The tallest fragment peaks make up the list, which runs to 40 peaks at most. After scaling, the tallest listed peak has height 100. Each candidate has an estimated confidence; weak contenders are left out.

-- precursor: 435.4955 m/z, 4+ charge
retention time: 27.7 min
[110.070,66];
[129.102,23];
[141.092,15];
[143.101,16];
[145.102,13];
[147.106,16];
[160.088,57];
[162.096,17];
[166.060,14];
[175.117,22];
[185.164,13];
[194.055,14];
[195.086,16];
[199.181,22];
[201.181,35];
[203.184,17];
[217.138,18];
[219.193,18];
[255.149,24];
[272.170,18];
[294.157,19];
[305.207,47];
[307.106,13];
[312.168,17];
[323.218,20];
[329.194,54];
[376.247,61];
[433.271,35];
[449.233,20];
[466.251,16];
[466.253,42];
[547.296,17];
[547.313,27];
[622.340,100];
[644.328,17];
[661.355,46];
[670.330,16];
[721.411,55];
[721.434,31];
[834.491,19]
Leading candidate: (itraq8)-AGNNMLLVGVHGPR
Assignment confidence: 99%
Formula: C68[13C]7H127N24[15N]O20S | Precursor error: -4.9 ppm | Intensity explained: 58% | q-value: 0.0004 | Organism: Mus musculus | Observed mass: 1737.953 Da | Order taken from the database: M5-L6, G9-V10
Fragment annotation: imm(H) = 110.070 | y1 = 175.117 | int(HG) = 195.086 | y2-NH3 = 255.149 | y2 = 272.170 | int(GVH) = 294.157 | y3-NH3 = 312.168 | y3 = 329.194 | b1 = 376.247 | b2 = 433.271 | y4-NH3 = 449.233 | y4 = 466.253 | b3 = 547.313 | y6 = 622.340 | b4-NH3 = 644.328 | b4 = 661.355 | y7 = 721.411 | y8 = 834.491

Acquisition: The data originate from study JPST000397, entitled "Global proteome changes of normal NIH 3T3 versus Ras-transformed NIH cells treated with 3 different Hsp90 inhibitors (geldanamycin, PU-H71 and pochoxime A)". Species sampled: Mus musculus. The sample: material: cultured fibroblast cells; time: 24 h treatment; medium: DMEM with 10% fetal bovine serum; mixed in run: normal NIH-3T3 and Ras-transformed NIH-3T3 cells treated with vehicle (DMSO), geldanamycin, PU-H71 or pochoxime A. For digestion, trypsin was used. The instrument was TripleTOF 5600.